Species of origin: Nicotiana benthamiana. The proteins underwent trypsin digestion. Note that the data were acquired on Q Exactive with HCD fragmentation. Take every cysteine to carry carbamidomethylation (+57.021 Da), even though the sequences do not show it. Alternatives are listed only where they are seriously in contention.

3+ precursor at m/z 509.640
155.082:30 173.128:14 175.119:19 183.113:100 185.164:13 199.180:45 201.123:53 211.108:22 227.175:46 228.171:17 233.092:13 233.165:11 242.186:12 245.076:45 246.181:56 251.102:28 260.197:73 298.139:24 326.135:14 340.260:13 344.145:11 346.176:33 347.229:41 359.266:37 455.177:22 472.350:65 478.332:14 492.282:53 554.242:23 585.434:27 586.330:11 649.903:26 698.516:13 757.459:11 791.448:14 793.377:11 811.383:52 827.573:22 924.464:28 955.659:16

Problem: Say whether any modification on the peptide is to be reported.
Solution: No modifications to list.

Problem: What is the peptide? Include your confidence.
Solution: EVDEVKELIIIVK
Match probability: 0.99

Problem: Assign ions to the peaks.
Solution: y4 472.350, y2 246.181, a2 201.123, b7-H2O 811.383, internal LI 227.175, internal DE 245.076, internal LI-CO 199.180, y3 359.266, b8-H2O 924.464, y5 585.434, y11^2 649.903, b5-H2O 554.242, b4-H2O 455.177, y7 827.573, b2-H2O 211.108, y2-H2O 228.171, y8 955.659, y8^2 478.332, b3-H2O 326.135, internal LII 340.260, y6 698.516, b3 344.145

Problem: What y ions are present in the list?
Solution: y2, y3, y4, y5, y6, y7, y8 and y11.

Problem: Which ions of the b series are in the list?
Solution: b3.